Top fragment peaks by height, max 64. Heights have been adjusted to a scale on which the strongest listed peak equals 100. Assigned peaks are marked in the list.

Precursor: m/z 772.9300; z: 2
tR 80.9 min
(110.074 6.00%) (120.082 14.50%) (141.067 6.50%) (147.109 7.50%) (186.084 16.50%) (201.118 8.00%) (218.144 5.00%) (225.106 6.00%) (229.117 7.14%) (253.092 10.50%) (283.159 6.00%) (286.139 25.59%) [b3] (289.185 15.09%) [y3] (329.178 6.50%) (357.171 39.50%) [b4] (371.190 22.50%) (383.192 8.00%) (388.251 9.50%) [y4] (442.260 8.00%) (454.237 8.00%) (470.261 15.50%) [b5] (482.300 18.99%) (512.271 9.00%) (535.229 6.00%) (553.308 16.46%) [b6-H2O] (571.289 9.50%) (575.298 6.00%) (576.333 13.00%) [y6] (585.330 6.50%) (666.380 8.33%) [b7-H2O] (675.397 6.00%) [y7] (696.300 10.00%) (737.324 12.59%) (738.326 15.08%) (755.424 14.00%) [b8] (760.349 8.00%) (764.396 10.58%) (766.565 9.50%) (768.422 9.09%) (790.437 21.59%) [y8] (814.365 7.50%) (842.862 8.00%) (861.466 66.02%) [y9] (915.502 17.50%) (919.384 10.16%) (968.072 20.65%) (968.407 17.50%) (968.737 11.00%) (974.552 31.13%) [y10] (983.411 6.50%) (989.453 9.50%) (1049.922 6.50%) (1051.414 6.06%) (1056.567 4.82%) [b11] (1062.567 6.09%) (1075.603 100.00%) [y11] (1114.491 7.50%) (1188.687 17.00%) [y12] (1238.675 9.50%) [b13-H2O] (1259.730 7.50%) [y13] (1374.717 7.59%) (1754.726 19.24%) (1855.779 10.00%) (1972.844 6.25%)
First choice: AVDAITLADVSTVAAK (confidence 99%)
Modifications: none; Calculated monoisotopic mass: 1543.8457 Da; Bond coverage: 11 of 15; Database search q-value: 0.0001; Measured neutral mass: 1543.845 Da; Order not fixed by the main ion series: A1-D3, A14-K16

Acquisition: Protease: trypsin. Instrument for these spectra: TripleTOF 5600.